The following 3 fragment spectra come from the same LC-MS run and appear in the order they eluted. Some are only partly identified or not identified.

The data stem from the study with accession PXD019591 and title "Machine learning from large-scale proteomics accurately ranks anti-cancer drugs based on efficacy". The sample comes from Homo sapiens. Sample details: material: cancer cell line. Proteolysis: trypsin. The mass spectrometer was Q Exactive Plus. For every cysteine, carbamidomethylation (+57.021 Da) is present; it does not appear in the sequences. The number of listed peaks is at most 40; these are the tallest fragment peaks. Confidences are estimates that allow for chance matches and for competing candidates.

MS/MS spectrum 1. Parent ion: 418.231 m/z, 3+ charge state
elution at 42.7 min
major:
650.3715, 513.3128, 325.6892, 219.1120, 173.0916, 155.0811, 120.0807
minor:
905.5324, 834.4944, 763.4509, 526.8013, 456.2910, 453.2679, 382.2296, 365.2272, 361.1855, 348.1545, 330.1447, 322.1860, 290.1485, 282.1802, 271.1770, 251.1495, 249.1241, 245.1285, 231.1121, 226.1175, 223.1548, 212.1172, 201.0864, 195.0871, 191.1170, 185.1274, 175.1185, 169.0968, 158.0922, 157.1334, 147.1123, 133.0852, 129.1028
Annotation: 175.1185: y(1) +R, 456.2910: y(4) +PAL, 513.3128: y(5) +G, 650.3715: y(6) +H, 325.6892: y(6)^2+, 763.4509: y(7) +L, 382.2296: y(7)^2+, 834.4944: y(8) +A, 905.5324: y(9) +A, 453.2679: y(9)^2+, 526.8013: y(10)^2+ +F, 201.0864: b(2) +AE, 348.1545: b(3) +F, 158.0922: y(1)-17, 271.1770: y(2)-17, 330.1447: b(3)-18, 173.0916: a(2), 155.0811: int. GP, 157.1334: int. AL-28, 169.0968: int. PA, 185.1274: int. AL, 191.1170: int. FA-28, 195.0871: int. HG, 219.1120: int. FA, 223.1548: int. LH-28, 226.1175: int. GPA, 251.1495: int. LH, 282.1802: int. PAL, 290.1485: int. FAA, 322.1860: int. ALH, 120.0807: immonium F
Peptide matches:
1. AEFAALHGPALR	0.99
Share of listed intensity explained: 96%
Protein: Tubulin--tyrosine ligase-like protein 12 (TTLL12, Q14166)
Observed mass: 1251.671 Da
Residues whose order the peaks leave open: A1-E2, P9-L11

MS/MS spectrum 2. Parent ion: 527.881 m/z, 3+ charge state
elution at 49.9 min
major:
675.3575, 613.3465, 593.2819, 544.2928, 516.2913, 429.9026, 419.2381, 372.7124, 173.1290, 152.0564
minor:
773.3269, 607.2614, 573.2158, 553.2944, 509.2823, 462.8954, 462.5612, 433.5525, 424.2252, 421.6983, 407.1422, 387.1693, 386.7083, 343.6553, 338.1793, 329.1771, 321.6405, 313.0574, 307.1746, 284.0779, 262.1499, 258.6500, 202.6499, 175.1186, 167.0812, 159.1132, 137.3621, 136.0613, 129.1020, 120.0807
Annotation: 175.1186: y(1) +R, 419.2381: y(3) +PF, 516.2913: y(4) +P, 258.6500: y(4)^2+, 613.3465: y(5) +P, 307.1746: y(5)^2+, 607.2614: b(5)-98, 120.0807: immonium F
Peptide matches:
1. S(ph)LSRT(ph)PS(ph)PPPFR	0.30
2. SLS(ph)RT(ph)PS(ph)PPPFR	0.15
3. S(ph)LS(ph)RTPS(ph)PPPFR	0.10
The site of the modification is ambiguous.
Observed mass: 1580.621 Da

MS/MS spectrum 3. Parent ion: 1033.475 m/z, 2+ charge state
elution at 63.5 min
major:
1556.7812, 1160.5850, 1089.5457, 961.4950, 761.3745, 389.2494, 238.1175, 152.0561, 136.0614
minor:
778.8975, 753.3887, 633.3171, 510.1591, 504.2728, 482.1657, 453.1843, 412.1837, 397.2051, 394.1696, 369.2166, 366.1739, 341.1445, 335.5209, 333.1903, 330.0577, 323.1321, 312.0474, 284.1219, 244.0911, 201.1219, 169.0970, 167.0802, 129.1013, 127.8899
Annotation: 389.2494: y(3) +LRT, 504.2728: y(4) +D, 633.3171: y(5) +E, 761.3745: y(6) +Q, 961.4950: y(8) +TV, 1089.5457: y(9) +Q, 1160.5850: y(10) +A, 1556.7812: y(14), 778.8975: y(14)^2+, 510.1591: b(5), 244.0911: b(3)-98, 341.1445: b(4)-98, 412.1837: b(5)-98, 482.1657: a(5), 169.0970: int. PA, 201.1219: int. TV, 284.1219: int. PAD, 397.2051: int. PADI
Peptide matches:
1. SSS(ph)PAPADIAQTVQEDLRT	0.75
2. SS(ph)SPAPADIAQTVQEDLRT	0.15
3. S(ph)SSPAPADIAQTVQEDLRT	0.05
The site of the modification is ambiguous.
Protein: Ras GTPase-activating protein-binding protein 1 (G3BP1, Q13283)
Observed mass: 2064.935 Da